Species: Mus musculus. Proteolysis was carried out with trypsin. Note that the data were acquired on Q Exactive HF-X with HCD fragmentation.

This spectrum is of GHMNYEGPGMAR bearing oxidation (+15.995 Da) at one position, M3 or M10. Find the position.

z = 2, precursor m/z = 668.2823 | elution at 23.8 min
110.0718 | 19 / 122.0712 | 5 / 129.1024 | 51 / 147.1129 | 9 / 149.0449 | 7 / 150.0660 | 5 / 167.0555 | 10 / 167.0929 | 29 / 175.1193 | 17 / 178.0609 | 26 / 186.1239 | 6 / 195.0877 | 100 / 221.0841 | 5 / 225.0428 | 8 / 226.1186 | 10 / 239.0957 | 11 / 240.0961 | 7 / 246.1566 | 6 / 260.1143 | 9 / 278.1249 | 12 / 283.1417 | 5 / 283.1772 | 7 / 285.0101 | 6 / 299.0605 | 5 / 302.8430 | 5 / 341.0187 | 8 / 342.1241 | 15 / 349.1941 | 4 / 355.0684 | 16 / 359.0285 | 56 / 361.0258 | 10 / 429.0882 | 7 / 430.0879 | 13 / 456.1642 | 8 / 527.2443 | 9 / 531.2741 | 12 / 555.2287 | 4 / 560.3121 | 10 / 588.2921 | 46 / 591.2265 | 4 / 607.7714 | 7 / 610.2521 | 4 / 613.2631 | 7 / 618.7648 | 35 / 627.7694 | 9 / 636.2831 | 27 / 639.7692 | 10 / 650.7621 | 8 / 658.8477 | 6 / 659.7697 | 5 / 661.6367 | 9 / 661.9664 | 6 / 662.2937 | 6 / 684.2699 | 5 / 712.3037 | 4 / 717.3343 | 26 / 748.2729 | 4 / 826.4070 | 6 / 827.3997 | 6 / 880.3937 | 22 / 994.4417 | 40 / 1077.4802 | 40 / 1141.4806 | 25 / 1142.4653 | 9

The evidence from y6+ at 588.2921, y7+ at 717.3343 and y9+ at 994.4417 fits M3 and not M10. The modification is located at M3, i.e. GHM[Oxidation]NYEGPGMAR.

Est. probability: 0.99
Ion assignments: {"b2+": 195.0877, "y6+": 588.2921, "y10-CH4SO+": 1077.4802, "y9+": 994.4417, "a2+": 167.0929, "prec-CH4SO++": 636.2831, "y7+": 717.3343, "y10+": 1141.4806, "y8+": 880.3937, "imm(H)": 110.0718, "y1+": 175.1193, "b3+": 342.1241, "y5+": 531.2741, "b3-CH4SO+": 278.1249, "y11++": 639.7692, "b4+": 456.1642, "y11-CH4SO++": 607.7714, "y2+": 246.1566, "b6-CH4SO+": 684.2699, "prec-NH3++": 659.7697, "b6+": 748.2729, "b5-CH4SO+": 555.2287}